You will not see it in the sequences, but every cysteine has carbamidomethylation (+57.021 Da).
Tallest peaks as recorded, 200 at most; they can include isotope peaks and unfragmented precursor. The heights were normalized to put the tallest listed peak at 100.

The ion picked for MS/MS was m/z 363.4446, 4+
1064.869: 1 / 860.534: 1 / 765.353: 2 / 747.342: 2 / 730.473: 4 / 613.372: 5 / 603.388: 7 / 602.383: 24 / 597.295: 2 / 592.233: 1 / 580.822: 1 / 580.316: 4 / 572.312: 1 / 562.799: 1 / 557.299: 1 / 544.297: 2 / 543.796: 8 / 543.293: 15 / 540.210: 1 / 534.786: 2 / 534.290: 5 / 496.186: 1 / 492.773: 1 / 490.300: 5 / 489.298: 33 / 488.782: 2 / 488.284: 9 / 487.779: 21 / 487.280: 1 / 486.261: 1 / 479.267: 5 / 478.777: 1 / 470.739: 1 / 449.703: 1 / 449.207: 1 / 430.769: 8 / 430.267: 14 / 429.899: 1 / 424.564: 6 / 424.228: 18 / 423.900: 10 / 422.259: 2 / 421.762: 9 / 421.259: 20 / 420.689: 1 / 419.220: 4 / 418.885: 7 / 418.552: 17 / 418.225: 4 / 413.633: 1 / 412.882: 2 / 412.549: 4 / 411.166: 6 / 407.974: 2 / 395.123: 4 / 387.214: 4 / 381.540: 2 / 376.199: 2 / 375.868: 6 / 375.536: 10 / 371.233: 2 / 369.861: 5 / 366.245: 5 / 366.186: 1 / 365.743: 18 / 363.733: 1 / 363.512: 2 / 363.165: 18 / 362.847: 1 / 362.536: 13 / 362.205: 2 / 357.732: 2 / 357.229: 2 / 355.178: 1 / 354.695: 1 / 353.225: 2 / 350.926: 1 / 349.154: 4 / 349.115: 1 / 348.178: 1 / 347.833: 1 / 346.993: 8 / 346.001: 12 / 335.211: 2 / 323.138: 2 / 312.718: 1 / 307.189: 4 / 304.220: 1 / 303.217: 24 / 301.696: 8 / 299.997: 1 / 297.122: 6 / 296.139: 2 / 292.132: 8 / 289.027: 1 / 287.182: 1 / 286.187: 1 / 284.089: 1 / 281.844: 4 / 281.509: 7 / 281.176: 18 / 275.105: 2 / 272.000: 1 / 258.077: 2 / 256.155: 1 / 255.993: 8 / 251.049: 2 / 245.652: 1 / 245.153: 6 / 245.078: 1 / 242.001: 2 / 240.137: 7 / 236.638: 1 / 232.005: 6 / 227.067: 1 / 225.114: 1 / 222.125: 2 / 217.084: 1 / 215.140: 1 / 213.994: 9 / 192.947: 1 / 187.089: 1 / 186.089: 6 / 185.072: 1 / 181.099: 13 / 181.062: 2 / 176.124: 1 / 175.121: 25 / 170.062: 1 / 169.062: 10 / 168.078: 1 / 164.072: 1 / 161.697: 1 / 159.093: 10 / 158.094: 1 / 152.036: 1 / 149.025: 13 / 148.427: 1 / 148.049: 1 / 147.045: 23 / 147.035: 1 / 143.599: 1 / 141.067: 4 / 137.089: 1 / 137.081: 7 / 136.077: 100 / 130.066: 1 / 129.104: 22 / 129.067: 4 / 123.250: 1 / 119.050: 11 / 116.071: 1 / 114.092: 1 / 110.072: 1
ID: YQGQDEKLWKR (confident, 99%)
PTMs: none | Formula: C65H99N19O19 | Precursor error: +8.8 ppm | Explained intensity: 51% | Bond coverage: 10 of 10 | Precursor neutral mass: 1449.749 Da | Order not fixed by the main ion series: none
Peak annotations: y(1) = 175.12, y(2) = 303.22, y(3) = 489.30, y(3)++ = 245.15, y(4) = 602.38, y(4)++ = 301.70, y(5) = 730.47, y(5)++ = 365.74, y(6)++ = 430.27, y(6)+++ = 287.18, y(7)++ = 487.78, y(9)++ = 580.32, y(9)+++ = 387.21, y(10)+++ = 429.90, b(2) = 292.13, b(3) = 349.15, y(1)-NH3 = 158.09, y(2)-NH3 = 286.19, y(2)-NH3++ = 143.60, y(3)-NH3++ = 236.64, y(5)-NH3++ = 357.23, y(6)-H2O++ = 421.26, y(7)-H2O++ = 478.78, y(7)-NH3++ = 479.27, y(8)-NH3++ = 543.29, b(2)-NH3 = 275.11, internal-QG = 186.09, internal-DE-CO = 217.08, internal-DE-H2O = 227.07, internal-DE = 245.08, internal-EKL = 371.23, internal-DEKL = 486.26, immonium Y = 136.08, immonium W = 159.09, immonium Y iso1 = 137.08, y(1) iso1 = 176.12, y(3)++ iso1 = 245.65, y(2) iso1 = 304.22, y(5)-NH3++ iso1 = 357.73, y(5)++ iso1 = 366.25, y(6)-H2O++ iso1 = 421.76, y(6)++ iso1 = 430.77, y(7)++ iso1 = 488.28, y(7)++ iso2 = 488.78, y(3) iso1 = 490.30, y(8)-NH3++ iso1 = 543.80, y(8)-NH3++ iso2 = 544.30, y(9)++ iso1 = 580.82, y(4) iso1 = 603.39

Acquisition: The origin of the sample is Homo sapiens. Proteolysis was carried out with trypsin. MS2 fragmentation method: HCD.